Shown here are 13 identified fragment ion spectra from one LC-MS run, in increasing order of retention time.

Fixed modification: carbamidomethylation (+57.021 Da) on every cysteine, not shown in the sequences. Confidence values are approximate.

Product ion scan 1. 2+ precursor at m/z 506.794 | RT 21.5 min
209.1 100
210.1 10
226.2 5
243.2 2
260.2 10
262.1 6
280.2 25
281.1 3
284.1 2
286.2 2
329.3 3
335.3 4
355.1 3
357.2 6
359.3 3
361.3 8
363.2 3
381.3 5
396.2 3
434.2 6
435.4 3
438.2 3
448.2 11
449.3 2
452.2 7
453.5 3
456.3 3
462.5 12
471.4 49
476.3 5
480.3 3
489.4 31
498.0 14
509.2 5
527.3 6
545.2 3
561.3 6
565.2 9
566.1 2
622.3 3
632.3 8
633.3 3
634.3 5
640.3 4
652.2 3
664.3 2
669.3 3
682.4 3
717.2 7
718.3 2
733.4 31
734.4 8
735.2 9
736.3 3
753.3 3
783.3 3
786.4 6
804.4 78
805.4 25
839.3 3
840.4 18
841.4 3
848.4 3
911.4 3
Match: AHATALSTIK (99%)
Peak identities:
b2: 209.1
y8: 804.4
y9++: 471.4
y7: 733.4
b3: 280.2
y8 13C: 805.4
parent-H2O++: 498.0
y9-H2O++: 462.5
y4: 448.2
y2: 260.2
b6: 565.2
b8-H2O: 735.2
y3: 361.3
y6: 632.3
y7 13C: 734.4
b5: 452.2
y8-H2O: 786.4
b3-H2O: 262.1
y5: 561.3
b7-H2O: 634.3
b4: 381.3
b8: 753.3
b7: 652.2
b8-H2O 13C: 736.3
b4-H2O: 363.2
b9-H2O: 848.4
y6 13C: 633.3
y4 13C: 449.3
y2-NH3: 243.2
b6 13C: 566.1

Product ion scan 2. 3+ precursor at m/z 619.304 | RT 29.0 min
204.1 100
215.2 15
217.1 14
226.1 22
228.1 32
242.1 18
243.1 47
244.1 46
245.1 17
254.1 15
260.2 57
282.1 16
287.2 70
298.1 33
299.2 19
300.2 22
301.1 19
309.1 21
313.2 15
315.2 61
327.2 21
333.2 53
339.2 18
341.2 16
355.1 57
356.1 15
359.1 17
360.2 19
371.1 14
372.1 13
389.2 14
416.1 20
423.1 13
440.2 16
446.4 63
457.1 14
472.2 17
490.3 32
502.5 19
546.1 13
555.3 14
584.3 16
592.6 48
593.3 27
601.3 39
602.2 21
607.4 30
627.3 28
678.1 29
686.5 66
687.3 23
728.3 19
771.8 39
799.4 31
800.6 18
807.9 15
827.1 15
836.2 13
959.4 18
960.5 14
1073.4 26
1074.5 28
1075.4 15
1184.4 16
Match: ANEGLGLQNCATHTEIK (99%)
Peak identities:
a3: 287.2
y12++: 686.5
b3: 315.2
b4-NH3: 355.1
y2: 260.2
y14++: 771.8
y10++: 601.3
b3-NH3: 298.1
y4: 490.3
y7: 799.4
y5: 627.3
y9: 1073.4
y6: 728.3
y8: 959.4
b9-H2O++: 440.2
b4-NH3 13C: 356.1
y15-H2O++: 827.1
y3: 389.2
y8 13C: 960.5
y15++: 836.2

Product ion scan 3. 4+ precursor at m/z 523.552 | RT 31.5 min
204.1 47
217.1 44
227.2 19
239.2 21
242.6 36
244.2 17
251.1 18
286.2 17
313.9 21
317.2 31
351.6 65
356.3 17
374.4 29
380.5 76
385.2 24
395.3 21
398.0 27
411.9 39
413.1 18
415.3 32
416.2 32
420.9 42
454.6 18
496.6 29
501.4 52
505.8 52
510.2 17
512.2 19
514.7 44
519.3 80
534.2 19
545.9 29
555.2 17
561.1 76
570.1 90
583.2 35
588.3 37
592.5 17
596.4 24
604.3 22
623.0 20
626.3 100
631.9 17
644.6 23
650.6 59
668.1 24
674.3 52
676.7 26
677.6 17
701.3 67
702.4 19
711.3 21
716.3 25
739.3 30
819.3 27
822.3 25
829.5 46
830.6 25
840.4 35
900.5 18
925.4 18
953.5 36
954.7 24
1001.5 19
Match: AANRVNITIHTAKPGMVIGK (99%)
Peak identities:
y12++ or b6: 626.3
y11++: 570.1
parent-H2O++++: 519.3
y11+++: 380.5
y7: 701.3
y18+++: 650.6
y19+++: 674.3
y10++: 501.4
y2: 204.1
y8: 829.5
b8++: 420.9
b9: 953.5
b8 or y16++: 840.4
y8++: 415.3
y4: 416.2
y3: 317.2
b7: 739.3
b10++: 545.9
b8-H2O: 822.3
y8 13C: 830.6
a4: 385.2
b11++: 596.4
y6: 604.3
b6++: 313.9
b3-H2O: 239.2
b12-H2O++: 623.0
b5: 512.2
y10: 1001.5
y7 13C: 702.4
y9: 900.5
b12++: 631.9

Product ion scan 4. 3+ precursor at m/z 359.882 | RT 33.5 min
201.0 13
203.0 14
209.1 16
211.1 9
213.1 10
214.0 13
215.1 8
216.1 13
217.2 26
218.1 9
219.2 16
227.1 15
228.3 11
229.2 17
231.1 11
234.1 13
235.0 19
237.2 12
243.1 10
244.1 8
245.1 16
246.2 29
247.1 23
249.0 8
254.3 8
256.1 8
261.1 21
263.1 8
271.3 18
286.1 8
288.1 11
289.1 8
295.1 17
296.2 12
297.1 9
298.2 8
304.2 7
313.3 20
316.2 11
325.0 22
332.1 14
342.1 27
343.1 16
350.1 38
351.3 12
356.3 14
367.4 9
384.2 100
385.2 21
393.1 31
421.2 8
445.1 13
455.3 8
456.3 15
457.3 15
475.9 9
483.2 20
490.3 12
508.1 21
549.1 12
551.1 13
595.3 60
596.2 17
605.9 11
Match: KAIAVSDFVK (98%)
Peak identities:
b4: 384.2
y5: 595.3
y3: 393.1
y2: 246.2
b4 13C: 385.2
y4: 508.1
b5: 483.2
b3: 313.3
y5 13C: 596.2

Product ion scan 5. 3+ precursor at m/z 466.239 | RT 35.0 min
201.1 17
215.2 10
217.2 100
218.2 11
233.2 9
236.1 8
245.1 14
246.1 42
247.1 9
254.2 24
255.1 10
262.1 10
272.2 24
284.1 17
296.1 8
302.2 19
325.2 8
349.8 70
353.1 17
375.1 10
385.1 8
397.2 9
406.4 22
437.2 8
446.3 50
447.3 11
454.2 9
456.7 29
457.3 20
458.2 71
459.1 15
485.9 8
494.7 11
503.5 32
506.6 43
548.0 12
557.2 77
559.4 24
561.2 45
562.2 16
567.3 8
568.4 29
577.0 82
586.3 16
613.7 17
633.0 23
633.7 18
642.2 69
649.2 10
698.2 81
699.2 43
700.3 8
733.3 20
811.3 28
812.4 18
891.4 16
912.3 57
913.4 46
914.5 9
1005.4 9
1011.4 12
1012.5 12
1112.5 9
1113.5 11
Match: MIFNGTFKPGER (99%)
Peak identities:
a2: 217.2
y10++: 577.0
y4: 458.2
y8++: 446.3
y9++: 503.5
b7: 811.3
b7++: 406.4
y6: 733.3
b7 13C: 812.4
y11++: 633.7
y5: 586.3
y8: 891.4
y4 13C: 459.1
b2: 245.1
b7-H2O++: 397.2
y9: 1005.4
y10+++: 385.1
y8-H2O++: 437.2

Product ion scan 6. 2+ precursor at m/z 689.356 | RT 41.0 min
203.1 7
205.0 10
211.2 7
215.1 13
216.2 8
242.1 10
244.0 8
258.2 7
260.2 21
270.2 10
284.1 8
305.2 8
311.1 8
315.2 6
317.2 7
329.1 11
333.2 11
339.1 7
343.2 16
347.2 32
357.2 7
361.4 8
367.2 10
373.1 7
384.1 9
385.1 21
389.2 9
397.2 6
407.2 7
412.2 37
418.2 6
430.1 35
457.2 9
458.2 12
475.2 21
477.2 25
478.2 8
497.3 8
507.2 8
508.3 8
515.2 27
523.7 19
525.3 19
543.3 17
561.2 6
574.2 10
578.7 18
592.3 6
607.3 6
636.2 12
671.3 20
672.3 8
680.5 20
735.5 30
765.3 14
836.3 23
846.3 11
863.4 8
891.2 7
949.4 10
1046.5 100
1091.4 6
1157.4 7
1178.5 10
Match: QASDLQGAEAFLK (99%)
Peak identities:
y7: 735.5
b5: 515.2
y2: 260.2
b4-NH3: 385.1
parent-H2O++: 680.5
y8-NH3: 846.3
y11: 1178.5
b3-NH3: 270.2
y2-H2O: 242.1
b4-H2O: 384.1
y3-H2O: 389.2
b5-H2O: 497.3
y8: 863.4
y3: 407.2
y5: 607.3
y10: 1091.4

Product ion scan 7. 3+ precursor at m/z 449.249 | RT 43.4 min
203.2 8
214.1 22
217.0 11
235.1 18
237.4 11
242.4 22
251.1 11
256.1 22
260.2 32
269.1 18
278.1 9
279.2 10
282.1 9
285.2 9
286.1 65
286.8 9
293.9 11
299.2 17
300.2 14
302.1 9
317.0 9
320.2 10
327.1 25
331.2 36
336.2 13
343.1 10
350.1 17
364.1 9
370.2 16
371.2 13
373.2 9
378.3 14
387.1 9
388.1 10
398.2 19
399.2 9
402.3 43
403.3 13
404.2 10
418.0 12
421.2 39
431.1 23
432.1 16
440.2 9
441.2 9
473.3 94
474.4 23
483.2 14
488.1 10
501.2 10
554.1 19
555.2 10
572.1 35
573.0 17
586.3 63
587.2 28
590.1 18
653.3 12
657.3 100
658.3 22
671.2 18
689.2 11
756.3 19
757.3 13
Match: GGSDTTAVALAAALK (99%)
Peak identities:
y7: 657.3
y5: 473.3
y6: 586.3
y4: 402.3
y3: 331.2
y2: 260.2
y6 13C: 587.2
y5 13C: 474.4
y7 13C: 658.3
y8: 756.3
b7: 590.1
y4 13C: 403.3
b5: 418.0
b8: 689.2
b4: 317.0

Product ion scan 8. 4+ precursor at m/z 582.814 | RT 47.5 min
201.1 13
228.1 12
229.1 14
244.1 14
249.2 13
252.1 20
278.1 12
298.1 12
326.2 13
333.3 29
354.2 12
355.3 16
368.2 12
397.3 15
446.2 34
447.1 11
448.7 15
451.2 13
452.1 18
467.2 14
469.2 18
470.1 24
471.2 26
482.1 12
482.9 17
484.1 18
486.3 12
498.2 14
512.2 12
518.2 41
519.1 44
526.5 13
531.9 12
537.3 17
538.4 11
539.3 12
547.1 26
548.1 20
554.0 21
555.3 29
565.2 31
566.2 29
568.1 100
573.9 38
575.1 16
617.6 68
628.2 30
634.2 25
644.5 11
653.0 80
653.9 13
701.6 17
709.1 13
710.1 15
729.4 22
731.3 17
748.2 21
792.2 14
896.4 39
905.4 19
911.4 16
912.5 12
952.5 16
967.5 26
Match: LAEHRDLEAVVAIYNSTIASR (99%)
Peak identities:
b10++: 568.1
b12++: 653.0
b11++: 617.6
b9++: 518.2
y4: 446.2
y3: 333.3
y5: 547.1
y6: 634.2
y7: 748.2
b8++: 482.9
y8: 911.4
b4: 451.2
y8 13C: 912.5
y4 13C: 447.1

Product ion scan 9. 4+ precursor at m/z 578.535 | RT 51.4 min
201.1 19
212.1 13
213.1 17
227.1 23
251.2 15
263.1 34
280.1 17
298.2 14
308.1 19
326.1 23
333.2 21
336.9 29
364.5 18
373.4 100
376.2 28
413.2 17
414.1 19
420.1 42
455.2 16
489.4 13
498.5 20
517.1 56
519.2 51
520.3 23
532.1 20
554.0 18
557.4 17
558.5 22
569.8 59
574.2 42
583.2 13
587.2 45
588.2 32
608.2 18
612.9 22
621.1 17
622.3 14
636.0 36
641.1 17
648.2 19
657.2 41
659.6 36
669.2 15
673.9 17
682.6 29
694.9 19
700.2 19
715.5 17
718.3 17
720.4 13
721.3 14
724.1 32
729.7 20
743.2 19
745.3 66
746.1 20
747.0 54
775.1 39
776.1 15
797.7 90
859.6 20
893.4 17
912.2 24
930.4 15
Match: QTIM(ox)DIFEHLHANPEVSWK (99%)
Peak identities:
y6++: 373.4
y13++: 797.7
y6: 745.3
y14+++: 569.8
y4: 519.2
b5-H2O: 587.2
parent-H2O++++: 574.2
y3: 420.1
y16+++: 657.2
y11++: 659.6
y12++: 724.1
b3-NH3: 326.1
y4 13C: 520.3
y2: 333.2
y6 13C: 746.1
y17+++: 694.9
y5: 648.2
b6-H2O: 700.2
b2-NH3: 213.1
b6: 718.3
y8: 930.4
b2-H2O: 212.1

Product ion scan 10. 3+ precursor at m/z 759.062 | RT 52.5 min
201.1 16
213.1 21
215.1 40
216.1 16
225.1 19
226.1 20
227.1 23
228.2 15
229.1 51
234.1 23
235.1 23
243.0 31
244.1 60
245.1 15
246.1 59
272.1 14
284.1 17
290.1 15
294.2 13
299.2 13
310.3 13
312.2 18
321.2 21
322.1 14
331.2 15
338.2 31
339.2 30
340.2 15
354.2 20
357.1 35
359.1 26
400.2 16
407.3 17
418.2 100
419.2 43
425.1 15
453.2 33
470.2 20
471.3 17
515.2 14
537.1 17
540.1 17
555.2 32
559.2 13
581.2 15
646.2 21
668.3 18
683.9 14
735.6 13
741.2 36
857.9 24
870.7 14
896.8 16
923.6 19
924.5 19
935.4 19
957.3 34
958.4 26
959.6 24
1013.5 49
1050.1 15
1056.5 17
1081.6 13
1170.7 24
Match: MNIAMTGGTGFLGQHLTGVLTR (90%)
Peak identities:
b2: 246.1
b3: 359.1
y17++: 857.9
y6: 646.2
y4-H2O: 470.2
y18++: 923.6
y10: 1081.6

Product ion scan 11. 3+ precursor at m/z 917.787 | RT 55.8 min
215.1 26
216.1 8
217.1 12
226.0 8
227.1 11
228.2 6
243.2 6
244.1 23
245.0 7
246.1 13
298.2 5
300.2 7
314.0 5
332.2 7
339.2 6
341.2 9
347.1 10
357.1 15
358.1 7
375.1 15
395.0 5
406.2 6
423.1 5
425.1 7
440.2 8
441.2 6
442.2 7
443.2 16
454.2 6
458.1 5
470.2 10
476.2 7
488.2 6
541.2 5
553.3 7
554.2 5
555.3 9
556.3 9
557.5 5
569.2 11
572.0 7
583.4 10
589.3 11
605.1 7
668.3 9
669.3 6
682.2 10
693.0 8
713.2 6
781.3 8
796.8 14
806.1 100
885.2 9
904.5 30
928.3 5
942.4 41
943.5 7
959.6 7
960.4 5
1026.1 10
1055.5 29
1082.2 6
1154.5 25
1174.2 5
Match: TLMNELNEPVPESEIIHSLEEAEK (90%)
Peak identities:
y14++: 806.1
y8: 942.4
y9: 1055.5
b2: 215.1
b4-NH3: 443.2
y14-H2O++ or y21-H2O+++: 796.8
b5: 589.3
y3: 347.1
y12++: 693.0
y8 13C: 943.5
y4: 476.2
b4-H2O: 442.2
y5: 605.1
y19++: 1082.2
y4-H2O: 458.1

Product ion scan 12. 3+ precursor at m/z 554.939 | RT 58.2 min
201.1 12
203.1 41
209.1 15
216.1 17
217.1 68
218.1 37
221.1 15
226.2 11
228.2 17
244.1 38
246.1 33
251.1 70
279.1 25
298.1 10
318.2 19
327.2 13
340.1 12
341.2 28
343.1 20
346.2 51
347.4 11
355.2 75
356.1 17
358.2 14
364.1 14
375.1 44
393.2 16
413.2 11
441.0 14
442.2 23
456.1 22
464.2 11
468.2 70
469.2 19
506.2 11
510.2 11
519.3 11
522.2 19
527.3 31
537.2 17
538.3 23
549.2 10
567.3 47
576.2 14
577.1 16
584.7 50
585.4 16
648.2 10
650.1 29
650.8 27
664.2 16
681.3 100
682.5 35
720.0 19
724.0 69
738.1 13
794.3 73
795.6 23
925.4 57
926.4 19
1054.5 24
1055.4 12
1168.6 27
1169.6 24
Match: DTFMNEMLNVIHAK (99%)
Peak identities:
y6: 681.3
y3: 355.2
y7: 794.3
y4: 468.2
y12++: 724.0
b2: 217.1
y8: 925.4
y10++: 584.7
y5: 567.3
y2: 218.1
y6 13C: 682.5
y11++: 650.1
y6++: 341.2
y10: 1168.6
y10 13C: 1169.6
y9: 1054.5
y4 13C: 469.2
y8 13C: 926.4
y3 13C: 356.1
b3: 364.1
b6: 738.1
y9 13C: 1055.4

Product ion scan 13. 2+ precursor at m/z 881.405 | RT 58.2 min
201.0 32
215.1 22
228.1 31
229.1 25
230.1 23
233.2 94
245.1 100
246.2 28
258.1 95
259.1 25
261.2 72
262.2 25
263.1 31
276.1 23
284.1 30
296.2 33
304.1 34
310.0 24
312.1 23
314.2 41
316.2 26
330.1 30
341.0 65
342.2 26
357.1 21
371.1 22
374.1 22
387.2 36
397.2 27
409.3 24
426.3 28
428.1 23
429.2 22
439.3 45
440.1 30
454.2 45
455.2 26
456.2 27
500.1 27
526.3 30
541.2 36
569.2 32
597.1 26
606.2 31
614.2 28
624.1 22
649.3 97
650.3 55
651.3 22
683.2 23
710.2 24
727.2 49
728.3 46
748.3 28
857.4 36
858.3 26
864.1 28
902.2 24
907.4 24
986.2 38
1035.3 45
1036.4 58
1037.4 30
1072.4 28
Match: AWELNLPAGDLSTMED (90%)
Peak identities:
b2: 258.1
b6: 727.2
y10: 1035.3
b3: 387.2
y2: 263.1
b5: 614.2
b4: 500.1
b5-NH3: 597.1
b6-NH3: 710.2

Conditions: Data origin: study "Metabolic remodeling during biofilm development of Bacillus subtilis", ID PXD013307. Sample from Bacillus subtilis subsp. subtilis NCIB 3610 = ATCC 6051 = DSM 10. Conditions of this sample: strain: NCIB 3610; material: pellicle biofilm cells; time: 32 h. Protein digestion was performed with trypsin. The fragments were produced by HCD. Fragment masses are of low resolution, good to about 0.5 m/z.